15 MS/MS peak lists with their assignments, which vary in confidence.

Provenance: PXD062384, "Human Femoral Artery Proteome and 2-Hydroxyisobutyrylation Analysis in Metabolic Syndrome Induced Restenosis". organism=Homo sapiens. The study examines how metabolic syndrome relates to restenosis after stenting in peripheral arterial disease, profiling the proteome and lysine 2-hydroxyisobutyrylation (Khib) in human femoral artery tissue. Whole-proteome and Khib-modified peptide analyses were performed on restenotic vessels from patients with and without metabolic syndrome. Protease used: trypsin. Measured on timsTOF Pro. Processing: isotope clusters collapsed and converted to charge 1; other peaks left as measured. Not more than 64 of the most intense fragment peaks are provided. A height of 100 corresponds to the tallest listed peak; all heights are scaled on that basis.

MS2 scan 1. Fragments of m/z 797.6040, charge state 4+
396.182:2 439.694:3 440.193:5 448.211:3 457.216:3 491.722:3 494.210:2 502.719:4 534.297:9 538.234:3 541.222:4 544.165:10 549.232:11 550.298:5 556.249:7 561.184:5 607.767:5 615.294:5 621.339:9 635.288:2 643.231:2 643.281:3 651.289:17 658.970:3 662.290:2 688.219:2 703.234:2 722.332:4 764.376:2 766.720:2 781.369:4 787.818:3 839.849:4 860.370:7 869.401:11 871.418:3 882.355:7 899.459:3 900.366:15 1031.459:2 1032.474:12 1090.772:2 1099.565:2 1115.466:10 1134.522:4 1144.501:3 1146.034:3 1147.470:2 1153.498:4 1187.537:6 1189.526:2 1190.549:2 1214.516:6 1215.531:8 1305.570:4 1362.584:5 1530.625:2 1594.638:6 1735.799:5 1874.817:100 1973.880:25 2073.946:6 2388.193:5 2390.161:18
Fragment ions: y6 at 651.289, y14++ at 839.849, y16 at 1874.817, y17 at 1973.880, y20++ at 1144.501, b5 at 556.249, b8 at 900.366, b9++ at 494.210, b10 at 1115.466, b11 at 1214.516, b11++ at 607.767, y21-H2O++ at 1215.531, b5-H2O at 538.234, b6-H2O at 635.288, b7-H2O at 722.332, b8-H2O at 882.355, b10-H2O++ at 549.232
Proposed sequence: HPYTGPSC[+57.0215]SQVVPVC[+57.0215]RPNPC[+57.0215]QN[+0.9840]GATC[+57.0215]SR, probability 80%; or HPYTGPSC[+57.0215]SQVVPVC[+57.0215]RPN[+0.9840]PC[+57.0215]QNGATC[+57.0215]SR, probability 5%; or none of these, probability 15%

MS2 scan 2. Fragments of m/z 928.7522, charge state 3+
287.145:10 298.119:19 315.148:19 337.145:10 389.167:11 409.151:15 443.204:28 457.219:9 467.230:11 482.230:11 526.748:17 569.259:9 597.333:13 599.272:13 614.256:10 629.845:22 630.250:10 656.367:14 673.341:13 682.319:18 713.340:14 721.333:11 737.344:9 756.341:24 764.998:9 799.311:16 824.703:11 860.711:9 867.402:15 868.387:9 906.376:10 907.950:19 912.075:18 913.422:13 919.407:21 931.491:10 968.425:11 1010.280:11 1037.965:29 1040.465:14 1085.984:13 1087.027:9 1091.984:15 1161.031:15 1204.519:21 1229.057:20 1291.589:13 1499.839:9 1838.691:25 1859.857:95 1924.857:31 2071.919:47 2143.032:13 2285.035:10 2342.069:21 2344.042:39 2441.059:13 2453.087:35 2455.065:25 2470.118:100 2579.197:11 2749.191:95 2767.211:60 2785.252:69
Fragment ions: y15++ at 919.407, y16 at 1924.857, y17 at 2071.919, y18++ at 1085.984, y19 at 2285.035, y20 at 2342.069, y21 at 2470.118, b2 at 315.148, b3 at 443.204, b6 at 713.340, y6-NH3 at 756.341, y12-H2O++ at 737.344, y21-NH3 at 2453.087, b2-NH3 at 298.119, a2 at 287.145
Proposed sequence: WQQGNVFSC[+57.0215]SVMHEALHN[-17.0265]HYTQK, probability 25%; or WQQGNVFSC[+57.0215]SVMHEALHNHYTQ[-17.0265]K, probability 10%; or none of these, probability 65%

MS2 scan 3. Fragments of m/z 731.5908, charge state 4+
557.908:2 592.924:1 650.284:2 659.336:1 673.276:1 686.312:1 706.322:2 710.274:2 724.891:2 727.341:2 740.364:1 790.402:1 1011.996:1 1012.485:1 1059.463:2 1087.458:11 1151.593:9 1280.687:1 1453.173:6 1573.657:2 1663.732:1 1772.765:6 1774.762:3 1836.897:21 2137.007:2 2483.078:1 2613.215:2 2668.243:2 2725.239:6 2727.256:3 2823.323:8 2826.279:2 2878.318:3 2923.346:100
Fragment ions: y10 at 1151.593, y15 at 1836.897, y18 at 2137.007, y23 at 2668.243, y24 at 2725.239, b7 at 650.284, b11 at 1087.458, b16 at 1772.765, a11 at 1059.463, p-NH3++++ at 727.341, p at 2923.346, PYC[+57.0215]HK internal at 686.312
Proposed sequence: TPGGHAEHDGQPYC[+57.0215]HKPC[+57.0215]YGILFGPK, probability 60%; or none of these, probability 40%

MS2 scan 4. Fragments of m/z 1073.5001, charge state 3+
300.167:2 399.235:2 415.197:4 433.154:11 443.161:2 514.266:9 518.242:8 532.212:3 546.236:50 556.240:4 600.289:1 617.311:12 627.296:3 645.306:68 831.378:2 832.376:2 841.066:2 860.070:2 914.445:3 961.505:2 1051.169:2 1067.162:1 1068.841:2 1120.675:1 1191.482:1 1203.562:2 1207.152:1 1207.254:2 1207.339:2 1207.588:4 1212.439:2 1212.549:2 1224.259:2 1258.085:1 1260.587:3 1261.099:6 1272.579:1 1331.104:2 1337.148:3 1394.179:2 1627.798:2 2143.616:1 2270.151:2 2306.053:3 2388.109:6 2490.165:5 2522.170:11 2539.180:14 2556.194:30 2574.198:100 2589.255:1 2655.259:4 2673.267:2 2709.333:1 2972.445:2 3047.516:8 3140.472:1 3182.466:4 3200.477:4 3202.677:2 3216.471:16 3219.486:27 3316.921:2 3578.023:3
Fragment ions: -
Proposed sequence: no reliable match

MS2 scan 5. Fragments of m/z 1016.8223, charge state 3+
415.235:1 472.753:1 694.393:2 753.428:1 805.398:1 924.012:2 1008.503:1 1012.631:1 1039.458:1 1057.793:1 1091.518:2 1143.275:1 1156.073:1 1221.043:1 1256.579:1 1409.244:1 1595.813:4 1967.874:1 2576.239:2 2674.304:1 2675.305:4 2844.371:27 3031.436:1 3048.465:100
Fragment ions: y7++ at 415.235, y8++ at 472.753, y15 at 1595.813, y27 at 2674.304, y29 at 2844.371, p at 3048.465, y27 iso1 at 2675.305
Proposed sequence: GFP[+15.9949]GPP[+15.9949]GPDGLPGSMGPP[+15.9949]GTPSVDHGFLVTR, probability 15%; or GFP[+15.9949]GPPGPDGLP[+15.9949]GSMGPP[+15.9949]GTPSVDHGFLVTR, probability 10%; or none of these, probability 75%

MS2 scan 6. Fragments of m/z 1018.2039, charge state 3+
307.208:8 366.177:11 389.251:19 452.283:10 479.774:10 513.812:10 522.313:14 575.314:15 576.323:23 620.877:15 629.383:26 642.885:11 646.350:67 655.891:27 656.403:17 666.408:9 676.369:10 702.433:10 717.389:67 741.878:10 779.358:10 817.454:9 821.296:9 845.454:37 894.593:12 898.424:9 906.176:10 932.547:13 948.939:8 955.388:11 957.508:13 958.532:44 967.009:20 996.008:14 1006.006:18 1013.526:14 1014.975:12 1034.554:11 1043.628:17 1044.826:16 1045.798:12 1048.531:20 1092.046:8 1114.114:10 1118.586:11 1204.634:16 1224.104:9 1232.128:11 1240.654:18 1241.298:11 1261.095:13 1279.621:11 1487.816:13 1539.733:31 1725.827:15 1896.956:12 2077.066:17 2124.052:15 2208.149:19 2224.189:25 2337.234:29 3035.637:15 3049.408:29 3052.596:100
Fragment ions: y3 at 389.251, y5 at 575.314, y6 at 646.350, y7 at 717.389, y8 at 845.454, y9 at 958.532, y9++ at 479.774, y14 at 1539.733, y17++ at 898.424, y18++ at 948.939, y21++ at 1118.586, b3 at 366.177, b7 at 817.454, b9 at 1043.628, b9++ at 522.313, b11++ at 629.383, b20 at 2208.149, b9-NH3++ at 513.812, b11-NH3++ at 620.877, b12-H2O++ at 655.891, b18-H2O++ at 957.508, b19-H2O at 2077.066, p at 3052.596, PQLL internal at 452.283
Proposed sequence: EHVPQLLLLLTAGQSEDSYLQAAN[+0.9840]ALTR, probability 85%; or none of these, probability 15%
Modified residues: deamidation on N24 | Molecular formula: C134H218N36O45 | Precursor mass error: +0.7 ppm

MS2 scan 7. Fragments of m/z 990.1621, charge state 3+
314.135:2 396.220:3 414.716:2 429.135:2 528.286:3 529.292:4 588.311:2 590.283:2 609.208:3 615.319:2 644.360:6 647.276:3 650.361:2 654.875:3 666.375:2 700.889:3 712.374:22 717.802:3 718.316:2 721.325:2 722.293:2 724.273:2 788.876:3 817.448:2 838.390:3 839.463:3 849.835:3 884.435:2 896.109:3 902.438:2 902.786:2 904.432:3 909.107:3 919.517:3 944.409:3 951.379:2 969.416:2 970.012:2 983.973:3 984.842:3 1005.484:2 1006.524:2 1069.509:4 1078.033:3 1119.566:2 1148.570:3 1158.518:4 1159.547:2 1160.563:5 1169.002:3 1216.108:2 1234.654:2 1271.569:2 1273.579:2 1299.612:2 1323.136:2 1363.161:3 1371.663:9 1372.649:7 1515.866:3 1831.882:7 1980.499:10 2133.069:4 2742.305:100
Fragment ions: y5 at 528.286, y6 at 615.319, y7 at 712.374, y11 at 1069.509, y13++ at 647.276, y19++ at 983.973, y25++ at 1323.136, y26 at 2742.305, y26++ at 1371.663, y26-NH3++ at 1363.161, PDT internal at 314.135, PDTLY internal at 590.283
Proposed sequence: LIPDTLYSVNLVALYSDGEGNPSPAQGR with a sodium ion in place of a proton (+21.982 Da) (unlocalised), probability 40%; or none of these, probability 60%

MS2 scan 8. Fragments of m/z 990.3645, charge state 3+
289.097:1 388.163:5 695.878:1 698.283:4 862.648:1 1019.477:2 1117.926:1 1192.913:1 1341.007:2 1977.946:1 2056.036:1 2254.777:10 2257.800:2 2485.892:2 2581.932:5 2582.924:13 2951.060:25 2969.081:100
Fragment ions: y19 at 2254.777, y22 at 2581.932, y23++ at 1341.007, b2 at 289.097, b3 at 388.163, b6-NH3 at 698.283, p at 2969.081, y22 iso1 at 2582.924
Proposed sequence: QC[+57.0215]VPTEPC[+57.0215]EDAEDDC[+57.0215]GNDFQC[+57.0215]STGR, carrying a sodium ion in place of a proton (+21.982 Da) at an undetermined site, probability 40%; or none of these, probability 60%

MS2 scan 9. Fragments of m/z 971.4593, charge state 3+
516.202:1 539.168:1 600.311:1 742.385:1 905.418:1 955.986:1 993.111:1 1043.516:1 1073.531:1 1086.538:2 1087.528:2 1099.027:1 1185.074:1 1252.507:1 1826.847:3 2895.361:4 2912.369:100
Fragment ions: y9 at 1086.538, y10++ at 600.311, y13++ at 742.385, y18++ at 1099.027, b5 at 516.202, b16 at 1826.847, b16-NH3++ at 905.418, p at 2912.369
Proposed sequence: SPESDSIQWFHN[+0.9840]GNLIPTHTQPSYR, probability 55%; or none of these, probability 45%

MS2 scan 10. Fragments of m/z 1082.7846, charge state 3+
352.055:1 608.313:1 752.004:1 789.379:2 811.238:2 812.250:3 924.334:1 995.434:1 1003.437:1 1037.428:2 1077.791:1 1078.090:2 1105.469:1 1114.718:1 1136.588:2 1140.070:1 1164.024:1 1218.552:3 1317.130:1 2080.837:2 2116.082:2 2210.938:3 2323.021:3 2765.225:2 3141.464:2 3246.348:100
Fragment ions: y10++ at 608.313, y19++ at 1105.469, y20 at 2323.021, y21++ at 1218.552, b6 at 811.238, b7 at 924.334, p at 3246.348
Proposed sequence: C[+119.0041]EEC[+57.0215]GLLLSSEGEC[+57.0215]QGC[+57.0215]YPLDGHILC[+57.0215]K, probability 35%; or none of these, probability 65%

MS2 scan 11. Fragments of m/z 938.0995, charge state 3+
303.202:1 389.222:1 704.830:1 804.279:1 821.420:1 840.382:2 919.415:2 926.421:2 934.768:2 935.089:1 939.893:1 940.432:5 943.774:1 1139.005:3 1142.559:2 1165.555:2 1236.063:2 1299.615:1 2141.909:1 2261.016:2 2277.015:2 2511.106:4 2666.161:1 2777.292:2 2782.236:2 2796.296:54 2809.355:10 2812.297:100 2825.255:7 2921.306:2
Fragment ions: y3 at 303.202, y11 at 1165.555, y13++ at 704.830, y20 at 2277.015, y20++ at 1139.005, b3 at 389.222, b23 at 2666.161, y17-H2O++ at 919.415, b7-NH3 at 940.432, p at 2812.297
Proposed sequence: LFQFHFHW[+15.9949]GSTNEHGSEHTVDGVK, probability 15%; or LFQFHFH[+15.9949]WGSTNEHGSEHTVDGVK, probability 10%; or LFQFH[+15.9949]FHWGSTNEHGSEHTVDGVK, probability 10%; or none of these, probability 65%

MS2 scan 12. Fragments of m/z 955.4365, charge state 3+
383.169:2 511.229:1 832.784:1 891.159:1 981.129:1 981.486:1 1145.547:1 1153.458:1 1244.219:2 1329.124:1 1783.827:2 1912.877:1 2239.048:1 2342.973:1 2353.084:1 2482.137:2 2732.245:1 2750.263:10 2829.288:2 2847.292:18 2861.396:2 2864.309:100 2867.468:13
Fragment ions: y20 at 2482.137, y23 at 2750.263, b4 at 383.169, b5 at 511.229, y23-H2O at 2732.245, p at 2864.309
Proposed sequence: NPGNQAAYEHFETMKN[+0.9840]QWIDNVEK, probability 10%; or NPGNQAAYEHFETMKNQWIDN[+0.9840]VEK, probability 10%; or NPGNQ[+0.9840]AAYEHFETMKNQWIDNVEK, probability 5%; or none of these, probability 75%

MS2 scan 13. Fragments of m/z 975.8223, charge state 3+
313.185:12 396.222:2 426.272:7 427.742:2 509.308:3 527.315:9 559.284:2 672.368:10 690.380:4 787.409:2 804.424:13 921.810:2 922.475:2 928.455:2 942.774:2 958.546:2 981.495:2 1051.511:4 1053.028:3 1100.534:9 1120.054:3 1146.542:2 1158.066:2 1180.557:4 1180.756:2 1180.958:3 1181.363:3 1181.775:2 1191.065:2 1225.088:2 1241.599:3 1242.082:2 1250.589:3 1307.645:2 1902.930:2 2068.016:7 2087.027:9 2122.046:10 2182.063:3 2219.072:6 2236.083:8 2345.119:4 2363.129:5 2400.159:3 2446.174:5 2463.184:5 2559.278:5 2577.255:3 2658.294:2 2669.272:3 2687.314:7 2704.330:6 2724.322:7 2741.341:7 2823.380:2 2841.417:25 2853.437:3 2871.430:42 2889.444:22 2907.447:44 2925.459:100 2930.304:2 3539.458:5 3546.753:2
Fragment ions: y18 at 2122.046, y19 at 2236.083, y21++ at 1250.589, y23 at 2741.341, b3 at 313.185, b4 at 426.272, b5 at 527.315, b6 at 690.380, b7 at 804.424, b17 at 1902.930, y19-NH3 at 2219.072, y20-H2O++ at 1191.065, y21-H2O++ at 1241.599, y21-NH3++ at 1242.082, y23-NH3 at 2724.322, b5-H2O at 509.308, b6-H2O at 672.368, b7-NH3 at 787.409, p at 2925.459
Proposed sequence: AIQLTYNPDESSKPNMIDAATLK[+162.0528]SR, probability 15%; or AIQLTYNPDESSK[+162.0528]PNMIDAATLKSR, probability 10%; or none of these, probability 75%

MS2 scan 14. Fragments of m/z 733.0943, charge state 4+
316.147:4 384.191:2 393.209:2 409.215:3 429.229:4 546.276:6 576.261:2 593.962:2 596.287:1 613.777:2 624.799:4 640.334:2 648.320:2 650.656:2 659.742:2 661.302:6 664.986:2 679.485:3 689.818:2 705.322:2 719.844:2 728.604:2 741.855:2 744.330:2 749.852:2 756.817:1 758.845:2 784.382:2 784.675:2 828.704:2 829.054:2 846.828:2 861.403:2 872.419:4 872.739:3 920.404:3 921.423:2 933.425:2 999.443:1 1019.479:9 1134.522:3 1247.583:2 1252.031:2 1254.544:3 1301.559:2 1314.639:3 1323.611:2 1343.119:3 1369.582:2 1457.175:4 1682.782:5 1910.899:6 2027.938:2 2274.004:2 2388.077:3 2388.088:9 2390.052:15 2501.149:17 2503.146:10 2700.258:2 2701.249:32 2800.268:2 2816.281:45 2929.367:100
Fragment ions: y3 at 409.215, y4 at 546.276, y5 at 661.302, y7 at 920.404, y8 at 1019.479, y9 at 1134.522, y10 at 1247.583, y11++ at 689.818, y19 at 2388.077, y20 at 2501.149, y22 at 2701.249, y23 at 2816.281, b3 at 316.147, b4 at 429.229, b14 at 1682.782, b16 at 1910.899, b11-H2O++ at 648.320, b21-H2O at 2503.146, p-H2O++++ at 728.604, p at 2929.367
Proposed sequence: IDSLLEN[+0.9840]DRQQTHMLDVMQDHFSR, probability 45%; or IDSLLENDRQQ[+0.9840]THMLDVMQDHFSR, probability 20%; or IDSLLENDRQ[+0.9840]QTHMLDVMQDHFSR, probability 20%

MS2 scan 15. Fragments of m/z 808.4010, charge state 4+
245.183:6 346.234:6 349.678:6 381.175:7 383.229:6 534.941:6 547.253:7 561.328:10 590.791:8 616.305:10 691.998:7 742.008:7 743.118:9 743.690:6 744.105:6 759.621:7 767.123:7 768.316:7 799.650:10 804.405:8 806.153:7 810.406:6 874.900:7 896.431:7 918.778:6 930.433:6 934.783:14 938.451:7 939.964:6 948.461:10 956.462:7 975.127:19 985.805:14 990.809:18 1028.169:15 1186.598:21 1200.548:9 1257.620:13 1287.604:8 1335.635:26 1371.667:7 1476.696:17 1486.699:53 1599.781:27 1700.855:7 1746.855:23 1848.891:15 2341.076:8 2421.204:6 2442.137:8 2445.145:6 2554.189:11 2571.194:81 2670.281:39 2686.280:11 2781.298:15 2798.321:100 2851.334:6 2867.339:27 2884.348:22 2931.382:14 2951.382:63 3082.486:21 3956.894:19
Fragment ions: y3 at 346.234, y5 at 561.328, y23 at 2686.280, b10 at 1186.598, b11 at 1257.620, b12 at 1371.667, b13 at 1486.699, b14 at 1599.781, b15 at 1746.855, b16++ at 938.451, b22 at 2571.194, b23 at 2670.281, b23++ at 1335.635, b24 at 2798.321, b22-NH3 at 2554.189, b24-NH3 at 2781.298, b25-H2O at 2867.339
Proposed sequence: YGVKPHDIFEANDLFENTNHTQVQSTLL, probability 90%
Modified residues: none | Molecular formula: C144H216N38O47 | Precursor mass error: +2.1 ppm